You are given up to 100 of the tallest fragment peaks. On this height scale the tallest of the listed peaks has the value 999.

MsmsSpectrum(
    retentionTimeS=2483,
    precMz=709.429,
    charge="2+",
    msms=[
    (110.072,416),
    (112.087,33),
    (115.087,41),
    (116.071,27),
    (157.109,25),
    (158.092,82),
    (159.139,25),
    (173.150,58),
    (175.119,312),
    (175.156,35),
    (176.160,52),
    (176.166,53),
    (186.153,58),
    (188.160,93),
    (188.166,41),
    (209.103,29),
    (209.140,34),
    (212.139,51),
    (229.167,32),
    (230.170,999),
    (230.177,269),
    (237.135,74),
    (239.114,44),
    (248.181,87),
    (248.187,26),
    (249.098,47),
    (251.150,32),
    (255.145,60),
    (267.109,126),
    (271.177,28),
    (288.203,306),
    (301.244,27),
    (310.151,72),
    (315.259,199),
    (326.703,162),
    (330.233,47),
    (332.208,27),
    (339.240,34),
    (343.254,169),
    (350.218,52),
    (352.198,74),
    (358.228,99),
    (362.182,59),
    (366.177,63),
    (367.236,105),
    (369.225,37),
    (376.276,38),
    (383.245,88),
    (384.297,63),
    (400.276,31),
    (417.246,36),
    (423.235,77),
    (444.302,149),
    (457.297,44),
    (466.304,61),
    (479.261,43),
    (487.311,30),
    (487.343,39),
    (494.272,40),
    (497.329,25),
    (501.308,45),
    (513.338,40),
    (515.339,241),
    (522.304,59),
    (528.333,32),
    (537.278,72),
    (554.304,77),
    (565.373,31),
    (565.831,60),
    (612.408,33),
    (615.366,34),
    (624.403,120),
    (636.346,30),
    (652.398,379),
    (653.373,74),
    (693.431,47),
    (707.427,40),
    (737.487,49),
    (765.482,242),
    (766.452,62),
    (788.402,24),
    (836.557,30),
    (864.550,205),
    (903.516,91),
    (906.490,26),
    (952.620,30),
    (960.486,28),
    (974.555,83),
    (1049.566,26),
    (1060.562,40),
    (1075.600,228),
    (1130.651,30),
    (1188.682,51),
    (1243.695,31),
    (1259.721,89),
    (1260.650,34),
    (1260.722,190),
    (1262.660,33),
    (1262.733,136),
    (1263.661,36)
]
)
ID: [+229.1629]-ITAHLVHELR [almost certain, 99%]
Modifications: a TMT 6/10/11-plex tag on the N-terminus
Formula: C61[13C]4H109N18[15N]O16
Intensity explained: 65%
Protein match: 3-ketoacyl-CoA thiolase, mitochondrial (ACAA2, P42765)
Residues: 361-370
Organism: Homo sapiens
Observed mass: 1416.843 Da
Order taken from the database: none
Peak labels: 110.07 (Imm-H); 112.09 (Imm-R-NH3); 157.11 (y(1)-H2O); 158.09 (y(1)-NH3); 175.12 (y(1)); 209.10 (internal AH); 209.14 (internal VH-CO); 230.17 (whole tag); 237.14 (internal VH); 239.11 (internal HE-CO); 249.10 (internal HE-H2O); 251.15 (internal HL); 267.11 (internal HE); 271.18 (y(2)-NH3); 288.20 (y(2)); 310.15 (internal TAH); 315.26 (a(1)); 343.25 (b(1)); 350.22 (internal HLV); 366.18 (internal VHE); 383.25 (b(5) 2+); 417.25 (y(3)); 423.24 (internal TAHL); 444.30 (b(2)); 479.26 (internal LVHE); 487.34 (a(3)); 497.33 (b(3)-H2O); 501.31 (b(7) 2+); 515.34 (b(3)); 537.28 (y(4)-NH3); 554.30 (y(4)); 565.83 (b(8) 2+); 624.40 (a(4)); 636.35 (y(5)-NH3); 652.40 (b(4)); 653.37 (y(5)); 737.49 (a(5)); 765.48 (b(5)); 766.45 (y(6)); 836.56 (a(6)); 864.55 (b(6)); 903.52 (y(7)); 974.56 (y(8)); 1075.60 (y(9)); 1130.65 (b(8))

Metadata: Material from Homo sapiens was analysed. Experimental condition: run type: fraction series; material: cells; fraction: 5. Cleavage enzyme: trypsin. Data were collected with HCD fragmentation on Q Exactive HF.